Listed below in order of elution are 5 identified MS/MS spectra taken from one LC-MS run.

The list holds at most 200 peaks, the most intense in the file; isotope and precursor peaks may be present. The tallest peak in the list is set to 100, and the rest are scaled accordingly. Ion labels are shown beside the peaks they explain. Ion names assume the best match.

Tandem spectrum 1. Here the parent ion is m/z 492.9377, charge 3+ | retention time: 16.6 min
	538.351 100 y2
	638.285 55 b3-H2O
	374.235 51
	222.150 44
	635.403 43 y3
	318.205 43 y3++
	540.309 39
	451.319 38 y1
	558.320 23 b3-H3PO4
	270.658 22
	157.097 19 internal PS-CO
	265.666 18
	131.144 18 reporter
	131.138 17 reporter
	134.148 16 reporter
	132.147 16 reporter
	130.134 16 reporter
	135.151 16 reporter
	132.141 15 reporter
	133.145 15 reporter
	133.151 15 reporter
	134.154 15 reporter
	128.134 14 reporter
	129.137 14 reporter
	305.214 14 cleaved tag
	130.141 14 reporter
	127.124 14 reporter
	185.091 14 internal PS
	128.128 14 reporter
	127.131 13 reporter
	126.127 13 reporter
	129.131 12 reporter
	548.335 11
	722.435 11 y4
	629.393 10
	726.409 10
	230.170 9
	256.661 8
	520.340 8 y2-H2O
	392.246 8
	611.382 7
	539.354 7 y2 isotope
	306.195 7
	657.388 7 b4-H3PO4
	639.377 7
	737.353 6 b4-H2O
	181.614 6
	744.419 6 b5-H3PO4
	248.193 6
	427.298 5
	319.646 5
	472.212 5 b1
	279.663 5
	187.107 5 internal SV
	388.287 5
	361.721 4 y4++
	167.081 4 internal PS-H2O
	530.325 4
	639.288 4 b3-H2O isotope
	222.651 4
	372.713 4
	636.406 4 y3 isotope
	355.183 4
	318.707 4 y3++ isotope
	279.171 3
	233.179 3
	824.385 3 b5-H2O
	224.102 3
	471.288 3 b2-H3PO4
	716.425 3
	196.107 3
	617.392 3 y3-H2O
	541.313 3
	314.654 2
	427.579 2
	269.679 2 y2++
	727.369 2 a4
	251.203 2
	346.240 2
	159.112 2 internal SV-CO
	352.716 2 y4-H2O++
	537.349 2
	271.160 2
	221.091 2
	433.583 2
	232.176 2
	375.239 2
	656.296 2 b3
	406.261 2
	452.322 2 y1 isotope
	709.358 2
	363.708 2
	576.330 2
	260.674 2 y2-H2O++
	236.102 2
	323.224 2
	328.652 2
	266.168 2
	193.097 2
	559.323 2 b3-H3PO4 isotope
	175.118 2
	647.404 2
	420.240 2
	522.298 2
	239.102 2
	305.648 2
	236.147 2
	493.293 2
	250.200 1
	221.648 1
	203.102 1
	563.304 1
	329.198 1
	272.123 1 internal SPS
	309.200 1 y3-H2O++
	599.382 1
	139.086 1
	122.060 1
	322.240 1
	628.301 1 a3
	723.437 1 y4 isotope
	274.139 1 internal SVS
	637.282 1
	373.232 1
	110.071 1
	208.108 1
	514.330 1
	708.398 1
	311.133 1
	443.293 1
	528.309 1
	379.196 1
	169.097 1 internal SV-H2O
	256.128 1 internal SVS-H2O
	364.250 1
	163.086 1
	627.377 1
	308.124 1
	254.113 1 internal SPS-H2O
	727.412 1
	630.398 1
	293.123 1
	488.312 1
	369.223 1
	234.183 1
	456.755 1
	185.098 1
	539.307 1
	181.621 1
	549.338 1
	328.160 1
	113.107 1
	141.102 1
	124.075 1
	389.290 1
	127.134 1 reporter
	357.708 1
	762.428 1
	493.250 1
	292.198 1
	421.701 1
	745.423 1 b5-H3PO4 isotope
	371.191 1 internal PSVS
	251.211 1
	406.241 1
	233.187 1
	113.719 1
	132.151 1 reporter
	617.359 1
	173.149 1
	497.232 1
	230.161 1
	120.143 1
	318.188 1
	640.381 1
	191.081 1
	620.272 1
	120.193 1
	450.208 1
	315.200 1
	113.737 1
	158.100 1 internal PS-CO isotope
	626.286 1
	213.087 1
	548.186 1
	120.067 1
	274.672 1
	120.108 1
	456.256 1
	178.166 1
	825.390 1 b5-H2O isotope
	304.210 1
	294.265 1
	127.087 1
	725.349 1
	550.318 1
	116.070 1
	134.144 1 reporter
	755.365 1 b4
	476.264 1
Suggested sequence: [+304.2071]-S[+79.9663]PSVSPSK[+304.2071] [confident]

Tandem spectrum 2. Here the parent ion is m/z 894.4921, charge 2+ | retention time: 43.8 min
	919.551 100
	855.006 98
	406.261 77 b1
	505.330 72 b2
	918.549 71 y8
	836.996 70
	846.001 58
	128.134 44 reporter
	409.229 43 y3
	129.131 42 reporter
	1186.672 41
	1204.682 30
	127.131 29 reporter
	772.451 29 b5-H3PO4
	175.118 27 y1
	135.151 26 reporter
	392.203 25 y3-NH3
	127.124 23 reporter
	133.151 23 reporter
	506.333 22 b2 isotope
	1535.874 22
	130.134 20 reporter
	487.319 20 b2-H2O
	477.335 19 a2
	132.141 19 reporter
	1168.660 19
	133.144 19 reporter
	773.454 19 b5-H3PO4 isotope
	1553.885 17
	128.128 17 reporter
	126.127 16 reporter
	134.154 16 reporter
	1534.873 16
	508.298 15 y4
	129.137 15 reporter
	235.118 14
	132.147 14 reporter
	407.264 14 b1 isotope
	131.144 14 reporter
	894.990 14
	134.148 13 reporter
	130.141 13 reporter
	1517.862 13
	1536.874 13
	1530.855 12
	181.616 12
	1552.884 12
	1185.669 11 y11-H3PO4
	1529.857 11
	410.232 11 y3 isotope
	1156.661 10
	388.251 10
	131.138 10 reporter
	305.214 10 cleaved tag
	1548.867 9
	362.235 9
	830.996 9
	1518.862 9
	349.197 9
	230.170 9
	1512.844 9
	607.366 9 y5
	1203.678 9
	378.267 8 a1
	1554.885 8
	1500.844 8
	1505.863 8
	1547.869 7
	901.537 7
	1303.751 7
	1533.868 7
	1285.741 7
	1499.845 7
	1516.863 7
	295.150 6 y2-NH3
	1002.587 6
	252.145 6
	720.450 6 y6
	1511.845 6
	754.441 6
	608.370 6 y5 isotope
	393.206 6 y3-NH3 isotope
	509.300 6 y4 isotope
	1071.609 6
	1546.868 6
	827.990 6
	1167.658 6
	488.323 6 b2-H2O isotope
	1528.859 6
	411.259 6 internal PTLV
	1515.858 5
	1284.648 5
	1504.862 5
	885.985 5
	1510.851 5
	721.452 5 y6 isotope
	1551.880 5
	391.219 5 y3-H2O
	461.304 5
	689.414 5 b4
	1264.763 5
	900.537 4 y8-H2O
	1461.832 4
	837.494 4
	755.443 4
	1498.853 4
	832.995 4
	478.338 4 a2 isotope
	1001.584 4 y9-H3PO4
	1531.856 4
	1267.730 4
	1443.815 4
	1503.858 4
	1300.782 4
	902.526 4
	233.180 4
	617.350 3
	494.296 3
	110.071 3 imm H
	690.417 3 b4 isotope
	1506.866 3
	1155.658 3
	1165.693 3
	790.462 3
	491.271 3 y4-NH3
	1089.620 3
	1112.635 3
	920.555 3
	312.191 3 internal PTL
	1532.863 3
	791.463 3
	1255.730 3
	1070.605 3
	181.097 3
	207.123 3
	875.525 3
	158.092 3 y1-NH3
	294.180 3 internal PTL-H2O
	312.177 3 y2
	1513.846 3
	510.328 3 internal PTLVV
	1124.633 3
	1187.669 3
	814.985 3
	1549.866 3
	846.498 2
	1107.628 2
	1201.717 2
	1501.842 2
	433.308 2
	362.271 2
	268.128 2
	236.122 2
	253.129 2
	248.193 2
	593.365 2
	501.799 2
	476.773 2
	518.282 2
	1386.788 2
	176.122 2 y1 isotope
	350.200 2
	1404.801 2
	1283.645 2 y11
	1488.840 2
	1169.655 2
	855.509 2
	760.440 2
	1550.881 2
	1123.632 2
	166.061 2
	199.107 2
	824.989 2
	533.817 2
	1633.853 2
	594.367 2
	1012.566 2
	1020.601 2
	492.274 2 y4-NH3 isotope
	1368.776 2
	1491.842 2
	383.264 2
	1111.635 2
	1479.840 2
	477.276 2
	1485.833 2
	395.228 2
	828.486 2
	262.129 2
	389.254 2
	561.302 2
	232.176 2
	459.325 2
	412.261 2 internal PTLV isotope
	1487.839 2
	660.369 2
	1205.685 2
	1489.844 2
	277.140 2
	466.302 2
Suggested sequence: [+304.2071]-TVPST[+79.9663]PTLVVPHR [confident]

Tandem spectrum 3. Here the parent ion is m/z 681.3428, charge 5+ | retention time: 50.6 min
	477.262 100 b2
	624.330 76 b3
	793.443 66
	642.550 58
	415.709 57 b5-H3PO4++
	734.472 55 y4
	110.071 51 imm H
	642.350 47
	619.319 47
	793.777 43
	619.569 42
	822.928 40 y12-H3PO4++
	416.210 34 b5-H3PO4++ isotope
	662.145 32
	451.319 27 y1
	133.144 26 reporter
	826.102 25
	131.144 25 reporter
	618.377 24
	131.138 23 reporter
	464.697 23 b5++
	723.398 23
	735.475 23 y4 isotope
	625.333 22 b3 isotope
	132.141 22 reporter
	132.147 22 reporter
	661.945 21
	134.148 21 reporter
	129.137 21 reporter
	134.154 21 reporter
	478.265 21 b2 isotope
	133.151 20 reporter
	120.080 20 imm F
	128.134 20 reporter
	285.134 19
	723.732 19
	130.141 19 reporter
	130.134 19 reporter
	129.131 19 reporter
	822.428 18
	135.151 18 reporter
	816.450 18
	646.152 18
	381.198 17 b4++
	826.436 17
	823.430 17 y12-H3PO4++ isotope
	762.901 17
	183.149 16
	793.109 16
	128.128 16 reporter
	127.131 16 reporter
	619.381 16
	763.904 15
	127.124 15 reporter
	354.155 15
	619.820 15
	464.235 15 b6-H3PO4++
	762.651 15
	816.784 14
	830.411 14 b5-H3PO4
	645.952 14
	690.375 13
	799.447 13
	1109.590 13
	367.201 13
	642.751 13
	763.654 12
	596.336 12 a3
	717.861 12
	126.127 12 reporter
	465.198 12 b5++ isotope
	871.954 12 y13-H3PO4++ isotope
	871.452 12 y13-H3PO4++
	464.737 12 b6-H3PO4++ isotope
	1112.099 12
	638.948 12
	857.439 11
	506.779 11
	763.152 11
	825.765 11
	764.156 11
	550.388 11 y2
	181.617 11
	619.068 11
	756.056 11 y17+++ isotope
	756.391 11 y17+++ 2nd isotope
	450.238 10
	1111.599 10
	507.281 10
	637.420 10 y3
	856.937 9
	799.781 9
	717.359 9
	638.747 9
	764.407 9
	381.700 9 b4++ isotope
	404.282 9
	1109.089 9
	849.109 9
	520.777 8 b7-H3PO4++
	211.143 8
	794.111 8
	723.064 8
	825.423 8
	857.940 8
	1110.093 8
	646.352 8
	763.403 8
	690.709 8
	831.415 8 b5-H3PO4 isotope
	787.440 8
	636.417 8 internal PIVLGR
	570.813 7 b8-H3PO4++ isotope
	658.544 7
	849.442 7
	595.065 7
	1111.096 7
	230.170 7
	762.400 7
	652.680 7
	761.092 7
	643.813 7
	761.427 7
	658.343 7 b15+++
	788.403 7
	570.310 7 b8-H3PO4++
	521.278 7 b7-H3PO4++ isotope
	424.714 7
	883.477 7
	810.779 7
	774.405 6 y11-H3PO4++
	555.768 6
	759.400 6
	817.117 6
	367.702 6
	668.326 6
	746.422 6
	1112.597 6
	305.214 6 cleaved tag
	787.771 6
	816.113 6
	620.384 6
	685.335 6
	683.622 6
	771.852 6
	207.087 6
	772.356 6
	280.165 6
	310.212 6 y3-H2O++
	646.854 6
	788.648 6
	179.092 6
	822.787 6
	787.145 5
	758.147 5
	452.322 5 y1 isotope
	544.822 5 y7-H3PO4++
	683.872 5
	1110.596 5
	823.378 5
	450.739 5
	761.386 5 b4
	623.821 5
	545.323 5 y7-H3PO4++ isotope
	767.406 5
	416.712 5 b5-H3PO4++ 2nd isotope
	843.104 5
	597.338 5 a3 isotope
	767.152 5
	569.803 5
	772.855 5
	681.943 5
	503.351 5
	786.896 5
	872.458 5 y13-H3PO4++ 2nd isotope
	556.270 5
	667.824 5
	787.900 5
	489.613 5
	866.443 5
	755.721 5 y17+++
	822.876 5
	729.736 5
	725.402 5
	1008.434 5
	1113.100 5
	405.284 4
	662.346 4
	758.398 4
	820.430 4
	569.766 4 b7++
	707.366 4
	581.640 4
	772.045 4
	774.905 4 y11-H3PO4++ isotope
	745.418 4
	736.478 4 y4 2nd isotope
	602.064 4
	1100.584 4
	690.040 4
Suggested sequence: [+304.2071]-GDFHS[+79.9663]PIVLGRPPNTEDRES[+79.9663]PSVK[+304.2071] [fairly confident] / [+304.2071]-GDFHS[+79.9663]PIVLGRPPNT[+79.9663]EDRESPSVK[+304.2071] [doubtful]

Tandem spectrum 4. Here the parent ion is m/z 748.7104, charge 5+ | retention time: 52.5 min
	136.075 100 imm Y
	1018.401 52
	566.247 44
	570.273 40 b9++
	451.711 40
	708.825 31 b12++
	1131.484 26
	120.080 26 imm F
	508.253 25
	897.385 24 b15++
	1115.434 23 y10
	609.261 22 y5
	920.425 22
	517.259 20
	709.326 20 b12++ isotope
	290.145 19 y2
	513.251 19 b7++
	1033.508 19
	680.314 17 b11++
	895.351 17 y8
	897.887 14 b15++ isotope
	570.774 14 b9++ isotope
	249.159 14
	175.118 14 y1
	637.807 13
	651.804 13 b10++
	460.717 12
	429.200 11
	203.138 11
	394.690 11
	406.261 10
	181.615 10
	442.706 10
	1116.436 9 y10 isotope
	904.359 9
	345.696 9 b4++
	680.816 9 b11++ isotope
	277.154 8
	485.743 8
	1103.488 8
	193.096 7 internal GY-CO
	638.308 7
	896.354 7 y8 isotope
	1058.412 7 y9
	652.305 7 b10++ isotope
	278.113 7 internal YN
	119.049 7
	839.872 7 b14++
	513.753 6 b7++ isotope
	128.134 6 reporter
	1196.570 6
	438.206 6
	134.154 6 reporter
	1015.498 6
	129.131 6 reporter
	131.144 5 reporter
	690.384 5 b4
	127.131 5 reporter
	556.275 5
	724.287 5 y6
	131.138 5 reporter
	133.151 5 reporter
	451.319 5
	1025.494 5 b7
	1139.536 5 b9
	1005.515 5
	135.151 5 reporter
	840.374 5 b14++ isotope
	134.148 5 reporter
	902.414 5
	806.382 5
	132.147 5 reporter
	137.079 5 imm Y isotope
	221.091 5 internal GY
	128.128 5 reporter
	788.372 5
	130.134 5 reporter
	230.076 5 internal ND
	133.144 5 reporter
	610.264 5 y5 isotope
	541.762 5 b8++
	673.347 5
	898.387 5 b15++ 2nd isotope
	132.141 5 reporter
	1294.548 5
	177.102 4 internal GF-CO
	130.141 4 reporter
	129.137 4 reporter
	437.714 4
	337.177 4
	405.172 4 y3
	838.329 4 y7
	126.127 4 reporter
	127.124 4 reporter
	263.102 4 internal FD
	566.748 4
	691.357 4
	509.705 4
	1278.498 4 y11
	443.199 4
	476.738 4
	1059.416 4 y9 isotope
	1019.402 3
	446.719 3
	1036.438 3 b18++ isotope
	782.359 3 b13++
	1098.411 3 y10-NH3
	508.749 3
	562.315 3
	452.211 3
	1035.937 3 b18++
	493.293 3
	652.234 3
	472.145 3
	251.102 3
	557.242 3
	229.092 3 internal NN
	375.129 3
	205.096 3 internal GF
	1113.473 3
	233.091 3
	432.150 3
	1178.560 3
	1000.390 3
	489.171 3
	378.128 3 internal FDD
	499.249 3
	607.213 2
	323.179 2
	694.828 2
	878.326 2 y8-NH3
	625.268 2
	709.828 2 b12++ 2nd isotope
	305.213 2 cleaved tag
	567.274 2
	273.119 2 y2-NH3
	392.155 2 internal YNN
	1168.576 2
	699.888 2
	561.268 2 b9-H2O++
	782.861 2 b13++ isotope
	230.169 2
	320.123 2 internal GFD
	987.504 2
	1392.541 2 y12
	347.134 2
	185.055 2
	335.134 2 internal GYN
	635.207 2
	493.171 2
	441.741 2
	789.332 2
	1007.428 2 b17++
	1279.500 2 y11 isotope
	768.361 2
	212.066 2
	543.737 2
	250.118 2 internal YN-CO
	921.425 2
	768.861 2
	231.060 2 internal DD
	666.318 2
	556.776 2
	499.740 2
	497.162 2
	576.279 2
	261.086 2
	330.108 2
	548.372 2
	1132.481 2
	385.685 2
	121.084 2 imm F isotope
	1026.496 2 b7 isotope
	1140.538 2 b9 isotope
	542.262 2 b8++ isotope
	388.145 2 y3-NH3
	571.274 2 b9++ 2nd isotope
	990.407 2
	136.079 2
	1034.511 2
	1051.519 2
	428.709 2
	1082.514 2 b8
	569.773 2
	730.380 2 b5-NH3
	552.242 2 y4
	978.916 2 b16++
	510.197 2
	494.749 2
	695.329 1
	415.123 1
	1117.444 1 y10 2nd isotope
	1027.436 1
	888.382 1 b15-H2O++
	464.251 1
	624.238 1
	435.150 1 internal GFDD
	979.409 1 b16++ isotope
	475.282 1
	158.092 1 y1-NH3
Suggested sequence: [+304.2071]-RGGDGYDGGYGGFDDYGGYNNYGYGNDGFDDR [confident]

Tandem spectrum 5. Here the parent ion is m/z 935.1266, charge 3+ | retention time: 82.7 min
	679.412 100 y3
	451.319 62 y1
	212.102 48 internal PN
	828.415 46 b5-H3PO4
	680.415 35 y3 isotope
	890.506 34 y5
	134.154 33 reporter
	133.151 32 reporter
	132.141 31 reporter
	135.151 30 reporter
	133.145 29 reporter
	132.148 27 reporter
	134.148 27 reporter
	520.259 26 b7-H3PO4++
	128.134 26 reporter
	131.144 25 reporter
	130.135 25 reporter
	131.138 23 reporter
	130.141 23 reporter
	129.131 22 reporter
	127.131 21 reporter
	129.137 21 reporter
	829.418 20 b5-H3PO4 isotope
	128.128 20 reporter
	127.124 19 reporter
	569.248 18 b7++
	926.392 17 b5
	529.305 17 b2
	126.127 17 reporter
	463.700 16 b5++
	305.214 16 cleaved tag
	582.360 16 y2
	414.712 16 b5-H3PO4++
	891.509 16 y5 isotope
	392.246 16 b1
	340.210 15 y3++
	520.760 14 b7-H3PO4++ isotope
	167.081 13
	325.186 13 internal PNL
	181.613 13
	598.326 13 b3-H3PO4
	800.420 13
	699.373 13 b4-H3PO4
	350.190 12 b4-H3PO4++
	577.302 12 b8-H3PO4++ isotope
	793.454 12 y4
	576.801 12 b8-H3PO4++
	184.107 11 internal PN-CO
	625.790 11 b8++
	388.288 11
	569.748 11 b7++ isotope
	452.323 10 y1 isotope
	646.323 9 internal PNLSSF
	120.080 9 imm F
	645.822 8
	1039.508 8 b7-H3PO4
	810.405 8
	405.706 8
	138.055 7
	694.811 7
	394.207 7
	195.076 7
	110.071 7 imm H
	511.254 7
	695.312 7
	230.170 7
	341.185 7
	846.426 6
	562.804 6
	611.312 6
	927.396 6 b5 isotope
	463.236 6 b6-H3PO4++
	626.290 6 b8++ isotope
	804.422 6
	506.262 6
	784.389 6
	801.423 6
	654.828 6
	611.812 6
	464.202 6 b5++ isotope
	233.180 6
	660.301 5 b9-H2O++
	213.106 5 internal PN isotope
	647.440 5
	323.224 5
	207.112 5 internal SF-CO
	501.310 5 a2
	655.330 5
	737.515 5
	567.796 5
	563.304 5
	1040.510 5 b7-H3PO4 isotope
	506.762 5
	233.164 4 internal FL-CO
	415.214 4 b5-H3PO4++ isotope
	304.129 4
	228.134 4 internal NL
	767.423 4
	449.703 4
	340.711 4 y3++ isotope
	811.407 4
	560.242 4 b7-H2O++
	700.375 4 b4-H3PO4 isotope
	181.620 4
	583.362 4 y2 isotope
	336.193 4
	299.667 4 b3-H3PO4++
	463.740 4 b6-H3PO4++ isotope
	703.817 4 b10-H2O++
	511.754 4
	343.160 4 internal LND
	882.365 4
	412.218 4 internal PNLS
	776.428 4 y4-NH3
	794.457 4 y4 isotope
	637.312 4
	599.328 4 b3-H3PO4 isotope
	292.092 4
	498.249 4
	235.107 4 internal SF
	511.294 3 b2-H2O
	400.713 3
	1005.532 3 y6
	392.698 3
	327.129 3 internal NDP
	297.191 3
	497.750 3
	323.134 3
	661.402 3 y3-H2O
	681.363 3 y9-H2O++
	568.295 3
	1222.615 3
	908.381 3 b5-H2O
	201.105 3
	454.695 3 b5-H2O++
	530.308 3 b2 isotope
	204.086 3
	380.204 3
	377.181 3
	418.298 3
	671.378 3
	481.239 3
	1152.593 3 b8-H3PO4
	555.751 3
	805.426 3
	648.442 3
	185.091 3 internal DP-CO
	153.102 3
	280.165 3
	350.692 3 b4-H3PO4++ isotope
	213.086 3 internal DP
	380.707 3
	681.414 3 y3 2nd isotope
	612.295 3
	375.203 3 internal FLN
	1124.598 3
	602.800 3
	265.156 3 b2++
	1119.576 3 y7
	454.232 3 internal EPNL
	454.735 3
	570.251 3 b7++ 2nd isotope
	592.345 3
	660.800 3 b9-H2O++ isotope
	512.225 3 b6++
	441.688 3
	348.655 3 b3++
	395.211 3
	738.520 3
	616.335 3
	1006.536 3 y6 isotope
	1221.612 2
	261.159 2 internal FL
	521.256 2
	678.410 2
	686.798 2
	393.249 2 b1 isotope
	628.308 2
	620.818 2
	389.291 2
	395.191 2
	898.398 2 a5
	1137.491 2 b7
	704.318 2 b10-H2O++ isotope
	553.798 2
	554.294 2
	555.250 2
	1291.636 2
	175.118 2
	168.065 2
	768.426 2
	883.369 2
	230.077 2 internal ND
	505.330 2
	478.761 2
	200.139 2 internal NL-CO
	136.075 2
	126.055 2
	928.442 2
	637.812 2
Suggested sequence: [+304.2071]-SHS[+79.9663]TEPNLSSFLNDPNPMK[+304.2071] [fairly confident]

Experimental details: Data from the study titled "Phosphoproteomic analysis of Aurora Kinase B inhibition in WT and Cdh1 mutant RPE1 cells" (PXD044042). Sample source (organism): Homo sapiens. Recorded for this sample: strain: RPE1; material: cells; tmt mix: wild type and Cdh1 mutant, barasertib and untreated. Proteins were proteolysed with trypsin. MS/MS on Orbitrap Eclipse, fragmentation by HCD.